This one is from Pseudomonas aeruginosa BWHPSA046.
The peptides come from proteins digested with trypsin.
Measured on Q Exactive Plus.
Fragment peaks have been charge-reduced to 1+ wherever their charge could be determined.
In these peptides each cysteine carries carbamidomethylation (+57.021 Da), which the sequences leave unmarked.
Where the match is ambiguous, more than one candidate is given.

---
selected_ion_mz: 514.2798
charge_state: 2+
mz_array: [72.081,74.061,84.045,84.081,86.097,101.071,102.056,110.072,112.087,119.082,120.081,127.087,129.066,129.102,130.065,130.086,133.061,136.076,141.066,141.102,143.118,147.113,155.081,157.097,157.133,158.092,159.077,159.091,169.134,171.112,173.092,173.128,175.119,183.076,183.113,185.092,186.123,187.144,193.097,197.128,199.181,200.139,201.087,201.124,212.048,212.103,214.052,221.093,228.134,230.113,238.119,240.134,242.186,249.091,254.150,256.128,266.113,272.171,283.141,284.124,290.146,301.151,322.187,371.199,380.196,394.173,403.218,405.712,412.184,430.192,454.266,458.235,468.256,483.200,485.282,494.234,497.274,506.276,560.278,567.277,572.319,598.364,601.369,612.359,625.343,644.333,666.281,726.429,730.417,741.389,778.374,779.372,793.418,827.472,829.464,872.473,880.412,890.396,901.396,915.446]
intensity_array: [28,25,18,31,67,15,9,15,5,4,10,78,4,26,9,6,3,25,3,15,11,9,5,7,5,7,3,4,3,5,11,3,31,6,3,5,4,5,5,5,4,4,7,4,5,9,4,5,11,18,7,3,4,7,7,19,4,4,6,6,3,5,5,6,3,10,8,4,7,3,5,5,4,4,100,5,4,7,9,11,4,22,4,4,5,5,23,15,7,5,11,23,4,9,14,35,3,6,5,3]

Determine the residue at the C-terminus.
Arginine, R.

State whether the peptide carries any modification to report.
Modifications to report: none.

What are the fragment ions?
Imm-V = 72.08, Imm-T = 74.06, Imm-E-H2O = 84.05, Imm-L/I = 86.10, Imm-Q = 101.07, a1 = 102.06, Imm-R-NH3 = 112.09, y1-NH3 = 158.09, a2 = 173.09, y1 = 175.12, b2-H2O = 183.08, b2 = 201.09, internal ATQ-H2O = 283.14, b3-H2O = 284.12, internal ATQ = 301.15, y3-NH3 = 371.20, b4-H2O = 412.18, b4 = 430.19, y4-NH3 = 468.26, y4 = 485.28, y5 = 598.36, y6 = 726.43, y7 = 827.47

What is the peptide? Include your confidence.
#1 EATQIPNVR (prob. 98%)

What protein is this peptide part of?
Sarcosine oxidase subunit alpha (IPC1295_20710, A0A5K1S637), residues 78 to 86 (other genes whose proteins hold it: 7).

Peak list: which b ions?
b2 and b4.

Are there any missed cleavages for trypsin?
No missed cleavages.